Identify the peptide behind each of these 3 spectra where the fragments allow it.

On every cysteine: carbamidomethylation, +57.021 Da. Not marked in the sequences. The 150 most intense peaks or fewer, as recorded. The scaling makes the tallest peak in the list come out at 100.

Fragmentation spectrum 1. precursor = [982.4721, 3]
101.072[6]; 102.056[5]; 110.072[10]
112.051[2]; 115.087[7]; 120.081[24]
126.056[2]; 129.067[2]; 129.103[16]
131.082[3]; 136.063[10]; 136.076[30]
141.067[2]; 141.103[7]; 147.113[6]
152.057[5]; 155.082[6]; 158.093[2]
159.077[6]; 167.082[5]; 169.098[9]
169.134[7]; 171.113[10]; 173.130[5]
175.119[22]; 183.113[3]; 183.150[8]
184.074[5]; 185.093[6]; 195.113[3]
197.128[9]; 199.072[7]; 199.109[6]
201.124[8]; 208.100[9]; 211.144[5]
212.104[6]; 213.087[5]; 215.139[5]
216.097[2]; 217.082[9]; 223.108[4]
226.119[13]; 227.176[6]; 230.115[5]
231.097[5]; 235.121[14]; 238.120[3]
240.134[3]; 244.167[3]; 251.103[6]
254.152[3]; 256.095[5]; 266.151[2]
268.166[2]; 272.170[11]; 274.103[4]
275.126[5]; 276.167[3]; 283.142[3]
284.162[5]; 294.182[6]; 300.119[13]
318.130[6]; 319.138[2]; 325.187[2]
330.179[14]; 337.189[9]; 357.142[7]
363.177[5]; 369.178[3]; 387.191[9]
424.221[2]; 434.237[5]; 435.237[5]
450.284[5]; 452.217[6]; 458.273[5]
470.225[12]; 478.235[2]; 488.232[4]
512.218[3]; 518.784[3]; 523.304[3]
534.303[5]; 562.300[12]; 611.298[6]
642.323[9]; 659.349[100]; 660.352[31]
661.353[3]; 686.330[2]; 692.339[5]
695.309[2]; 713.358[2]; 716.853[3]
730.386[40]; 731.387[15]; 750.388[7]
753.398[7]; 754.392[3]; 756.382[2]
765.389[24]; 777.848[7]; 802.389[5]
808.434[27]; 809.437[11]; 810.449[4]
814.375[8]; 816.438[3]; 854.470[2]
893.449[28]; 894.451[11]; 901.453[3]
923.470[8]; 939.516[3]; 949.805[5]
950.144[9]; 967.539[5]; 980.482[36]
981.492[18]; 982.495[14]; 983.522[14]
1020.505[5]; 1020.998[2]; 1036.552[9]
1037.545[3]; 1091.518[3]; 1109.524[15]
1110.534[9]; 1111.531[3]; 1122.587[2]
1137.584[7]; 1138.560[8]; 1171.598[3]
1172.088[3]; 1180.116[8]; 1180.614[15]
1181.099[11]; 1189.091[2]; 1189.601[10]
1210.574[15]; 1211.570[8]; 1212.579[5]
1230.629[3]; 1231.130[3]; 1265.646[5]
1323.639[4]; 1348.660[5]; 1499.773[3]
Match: LGTDT(ph)PPVRPVSAYSLTESYAPGAGTTR as its M+1 isotope
Certainty: very likely, 90%
Peak labels: 175.119 (y1), 276.167 (y2), 434.237 (y4), 562.300 (y6), 659.349 (y7), 330.179 (y7 2+), 730.386 (y8), 893.449 (y9), 980.482 (y10), 1109.524 (y11), 1210.574 (y12), 171.113 (b2), 387.191 (b4), 158.093 (y1-NH3), 642.323 (y7-NH3), 713.358 (y8-NH3), 1091.518 (y11-H2O), 1180.116 (y23-H2O 2+), 1230.629 (y24-H3PO4 2+), 254.152 (b3-H2O), 369.178 (b4-H2O), 470.225 (b5-H3PO4), 802.389 (b15-H2O 2+), 1171.598 (b23-H3PO4 2+), 244.167 (a3), 101.072 (internal GA-CO), 129.067 (internal GA), 131.082 (internal GT-CO), 141.067 (internal GT-H2O), 141.103 (internal AP-CO), 155.082 (internal PG), 159.077 (internal GT), 169.098 (internal AP), 169.134 (internal PV-CO), 173.130 (internal SL-CO), 183.113 (internal SL-H2O), 195.113 (internal PP), 197.128 (internal PV), 199.072 (internal TD-H2O), 201.124 (internal SL), 212.104 (internal AGT-H2O), 213.087 (internal TE-H2O), 215.139 (internal LT), 217.082 (internal TD), 223.108 (internal YS-CO), 226.119 (internal APG), 230.115 (internal AGT), 231.097 (internal TE), 251.103 (internal YS), 256.095 (internal GTD-H2O), 266.151 (internal PVS-H2O), 274.103 (internal GTD), 283.142 (internal PGAG), 284.162 (internal PVS), 294.182 (internal PPV), 300.119 (internal TES-H2O), 318.130 (internal TES), 450.284 (internal PPVR), 102.056 (imm. E), 136.076 (imm. Y), 660.352 (y7 isotope), 661.353 (y7 2nd isotope), 731.387 (y8 isotope), 894.451 (y9 isotope), 981.492 (y10 isotope), 982.495 (y10 2nd isotope), 1110.534 (y11 isotope), 1111.531 (y11 2nd isotope), 1180.614 (y23-H2O 2+ isotope), 1211.570 (y12 isotope), 1212.579 (y12 2nd isotope), 1231.130 (y24-H3PO4 2+ isotope)

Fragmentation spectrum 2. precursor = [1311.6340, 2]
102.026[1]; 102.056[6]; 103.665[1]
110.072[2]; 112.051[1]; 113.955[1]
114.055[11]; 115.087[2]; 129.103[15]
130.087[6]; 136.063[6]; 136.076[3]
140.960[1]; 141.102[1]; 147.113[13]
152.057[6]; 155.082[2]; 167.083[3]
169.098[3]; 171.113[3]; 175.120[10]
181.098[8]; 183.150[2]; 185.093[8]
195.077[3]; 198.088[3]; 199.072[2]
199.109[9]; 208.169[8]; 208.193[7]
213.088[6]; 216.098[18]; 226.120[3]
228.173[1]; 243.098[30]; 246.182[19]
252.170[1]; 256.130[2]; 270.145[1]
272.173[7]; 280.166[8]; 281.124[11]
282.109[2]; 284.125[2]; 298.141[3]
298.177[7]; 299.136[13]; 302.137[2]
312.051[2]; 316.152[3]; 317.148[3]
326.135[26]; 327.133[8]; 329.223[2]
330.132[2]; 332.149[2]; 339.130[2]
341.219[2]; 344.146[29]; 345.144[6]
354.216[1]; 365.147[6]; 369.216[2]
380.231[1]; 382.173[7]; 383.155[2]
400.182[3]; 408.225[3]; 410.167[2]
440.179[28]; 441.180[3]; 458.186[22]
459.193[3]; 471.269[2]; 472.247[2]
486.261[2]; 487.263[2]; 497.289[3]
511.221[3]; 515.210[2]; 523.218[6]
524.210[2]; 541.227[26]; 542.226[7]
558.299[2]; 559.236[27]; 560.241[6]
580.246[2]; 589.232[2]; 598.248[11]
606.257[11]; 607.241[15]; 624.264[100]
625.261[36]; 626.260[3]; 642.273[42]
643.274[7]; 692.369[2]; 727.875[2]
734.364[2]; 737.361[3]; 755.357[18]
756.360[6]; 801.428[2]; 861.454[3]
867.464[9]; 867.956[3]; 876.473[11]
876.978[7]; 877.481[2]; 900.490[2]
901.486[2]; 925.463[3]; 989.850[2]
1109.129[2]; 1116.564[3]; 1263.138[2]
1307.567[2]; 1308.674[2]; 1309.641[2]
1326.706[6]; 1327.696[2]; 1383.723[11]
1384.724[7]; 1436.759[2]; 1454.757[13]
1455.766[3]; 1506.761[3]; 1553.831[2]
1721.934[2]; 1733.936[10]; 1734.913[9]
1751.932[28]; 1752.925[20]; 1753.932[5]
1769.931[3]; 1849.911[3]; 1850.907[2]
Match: (ac)-AETNTTIPTVAGPISEVRSS(ph)QDVK
Certainty: likely, 65%
Close rivals: (ac)-AETNTTIPTVAGPISEVRS(ph)SQDVK, long shot, 35%
Localization is not certain.
Source protein: MFS peptide transporter (NCU05079, Q7RWK5)
Peak labels (first sequence): 147.113 (y1), 246.182 (y2), 1849.911 (y17), 925.463 (y17 2+), 114.055 (b1), 243.098 (b2), 344.146 (b3), 458.186 (b4), 559.236 (b5), 129.103 (y1-H2O), 130.087 (y1-NH3), 228.173 (y2-H2O), 801.428 (y7-H3PO4), 900.490 (y8-H3PO4), 1116.564 (y10-H3PO4), 1326.706 (y12-H3PO4), 1383.723 (y13-H3PO4), 692.369 (y13-H3PO4 2+), 1454.757 (y14-H3PO4), 1553.831 (y15-H3PO4), 1751.932 (y17-H3PO4), 876.473 (y17-H3PO4 2+), 326.135 (b3-H2O), 440.179 (b4-H2O), 541.227 (b5-H2O), 642.273 (b6-H2O), 755.357 (b7-H2O), 316.152 (a3), 155.082 (internal GP), 171.113 (internal VA), 181.098 (internal PT-H2O), 198.088 (internal TN-H2O), 199.109 (internal PT), 216.098 (internal TN), 226.120 (internal AGP), 280.166 (internal PTV-H2O), 298.177 (internal PTV), 299.136 (internal TNT-H2O), 317.148 (internal TNT), 327.133 (internal ETN-H2O), 345.144 (internal ETN), 369.216 (internal PTVA), 102.056 (imm. E), 441.180 (b4-H2O isotope), 459.193 (b4 isotope), 542.226 (b5-H2O isotope), 560.241 (b5 isotope), 643.274 (b6-H2O isotope), 756.360 (b7-H2O isotope), 876.978 (y17-H3PO4 2+ isotope), 877.481 (y17-H3PO4 2+ 2nd isotope), 901.486 (y8-H3PO4 isotope), 1384.724 (y13-H3PO4 isotope), 1455.766 (y14-H3PO4 isotope), 1752.925 (y17-H3PO4 isotope), 1753.932 (y17-H3PO4 2nd isotope), 1850.907 (y17 isotope)

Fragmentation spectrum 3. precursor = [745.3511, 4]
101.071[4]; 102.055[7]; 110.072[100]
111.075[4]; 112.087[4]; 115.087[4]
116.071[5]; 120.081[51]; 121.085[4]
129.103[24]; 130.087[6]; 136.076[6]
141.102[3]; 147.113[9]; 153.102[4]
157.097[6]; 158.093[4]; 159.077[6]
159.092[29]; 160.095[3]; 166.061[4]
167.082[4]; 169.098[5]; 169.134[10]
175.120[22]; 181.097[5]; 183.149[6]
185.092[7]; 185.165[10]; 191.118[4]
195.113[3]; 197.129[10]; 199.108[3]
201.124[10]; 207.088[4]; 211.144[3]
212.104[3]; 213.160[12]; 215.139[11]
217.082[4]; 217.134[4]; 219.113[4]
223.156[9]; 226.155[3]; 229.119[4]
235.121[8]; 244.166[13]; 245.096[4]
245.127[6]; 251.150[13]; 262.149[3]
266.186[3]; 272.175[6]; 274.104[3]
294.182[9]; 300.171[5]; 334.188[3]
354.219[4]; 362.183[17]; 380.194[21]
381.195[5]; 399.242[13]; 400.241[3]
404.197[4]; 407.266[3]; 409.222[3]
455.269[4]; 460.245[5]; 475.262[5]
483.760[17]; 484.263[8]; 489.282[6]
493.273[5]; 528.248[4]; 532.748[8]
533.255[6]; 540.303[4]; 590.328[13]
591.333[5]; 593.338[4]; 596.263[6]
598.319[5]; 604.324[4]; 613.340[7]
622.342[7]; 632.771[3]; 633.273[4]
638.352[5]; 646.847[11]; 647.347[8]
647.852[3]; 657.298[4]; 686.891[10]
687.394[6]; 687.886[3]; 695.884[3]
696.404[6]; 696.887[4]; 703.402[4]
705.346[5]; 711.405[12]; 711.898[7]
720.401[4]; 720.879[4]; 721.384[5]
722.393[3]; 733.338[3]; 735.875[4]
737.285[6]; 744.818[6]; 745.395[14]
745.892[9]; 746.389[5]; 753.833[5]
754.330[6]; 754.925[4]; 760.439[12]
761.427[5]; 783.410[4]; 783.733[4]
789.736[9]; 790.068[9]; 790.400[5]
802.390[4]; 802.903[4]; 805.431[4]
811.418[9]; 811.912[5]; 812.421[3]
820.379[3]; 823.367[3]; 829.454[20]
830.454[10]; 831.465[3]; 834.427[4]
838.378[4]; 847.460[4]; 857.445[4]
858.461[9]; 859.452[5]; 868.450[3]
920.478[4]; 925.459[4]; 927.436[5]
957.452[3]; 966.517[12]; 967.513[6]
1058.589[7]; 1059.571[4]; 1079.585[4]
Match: TRTGS(ph)ATTDSADLGTGNPHSLHQAIYAR
Certainty: long shot, 25%
Close rivals: T(ph)RTGSATTDSADLGTGNPHSLHQAIYAR, long shot, 15%; TRTGSATTDS(ph)ADLGTGNPHSLHQAIYAR, long shot, 15%; TRTGSATT(ph)DSADLGTGNPHSLHQAIYAR, long shot, 10%
Localization is not certain.
Peak labels (first sequence): 175.120 (y1), 409.222 (y3), 593.338 (y5), 858.461 (y7), 1058.589 (y9), 598.319 (y10 2+), 646.847 (y11 2+), 811.418 (y15 2+), 925.459 (y17 2+), 158.093 (y1-NH3), 802.903 (y15-NH3 2+), 859.452 (y16-NH3 2+), 274.104 (internal DSA), 101.071 (imm. Q), 110.072 (imm. H), 112.087 (imm. R-NH3), 136.076 (imm. Y), 111.075 (imm. H isotope), 647.347 (y11 2+ isotope), 647.852 (y11 2+ 2nd isotope)

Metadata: Biological source: Neurospora crassa. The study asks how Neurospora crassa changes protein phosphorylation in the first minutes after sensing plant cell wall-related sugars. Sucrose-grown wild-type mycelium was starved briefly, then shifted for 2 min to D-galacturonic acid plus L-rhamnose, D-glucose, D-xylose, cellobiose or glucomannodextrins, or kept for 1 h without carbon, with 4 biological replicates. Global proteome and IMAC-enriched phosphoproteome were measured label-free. Digestion was done with trypsin. Analysis was carried out on Q Exactive.